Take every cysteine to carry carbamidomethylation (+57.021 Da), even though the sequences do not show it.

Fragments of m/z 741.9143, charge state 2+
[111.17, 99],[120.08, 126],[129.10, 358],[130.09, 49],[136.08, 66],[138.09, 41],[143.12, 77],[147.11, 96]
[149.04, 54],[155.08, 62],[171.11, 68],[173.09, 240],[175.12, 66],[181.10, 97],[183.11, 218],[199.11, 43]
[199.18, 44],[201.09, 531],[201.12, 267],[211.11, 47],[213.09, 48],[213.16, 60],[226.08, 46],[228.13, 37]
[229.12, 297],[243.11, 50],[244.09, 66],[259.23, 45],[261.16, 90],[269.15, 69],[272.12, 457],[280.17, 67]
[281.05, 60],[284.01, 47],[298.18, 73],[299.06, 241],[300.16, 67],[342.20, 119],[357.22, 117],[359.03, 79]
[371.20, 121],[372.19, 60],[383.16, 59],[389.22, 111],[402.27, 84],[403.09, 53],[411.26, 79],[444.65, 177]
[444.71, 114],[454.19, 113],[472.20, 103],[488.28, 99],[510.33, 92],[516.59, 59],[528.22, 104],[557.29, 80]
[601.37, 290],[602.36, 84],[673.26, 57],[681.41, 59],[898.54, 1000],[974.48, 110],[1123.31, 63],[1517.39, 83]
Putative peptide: AEVGDIPTVLVQNK
Reliability: high
Close rivals: -
PTMs: none
Chemical formula: C65H111N17O22
Calculated monoisotopic mass: 1481.8090 Da
Organism: Homo sapiens
Fragment ions: y1 147.11 | y2 261.16 | y3 389.22 | y4 488.28 | y5 601.37 | y8 898.54 | b2 201.09 | b3 300.16 | b5 472.20 | y1-H2O 129.10 | y1-NH3 130.09 | y3-H2O 371.20 | y3-NH3 372.19 | b5-H2O 454.19 | a2 173.09 | internal-VGD 272.12 | internal-PTV-H2O 280.17 | internal-PTV 298.18 | internal-IPTV 411.26

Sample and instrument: Taxon: Homo sapiens. MS2 fragmentation method: HCD.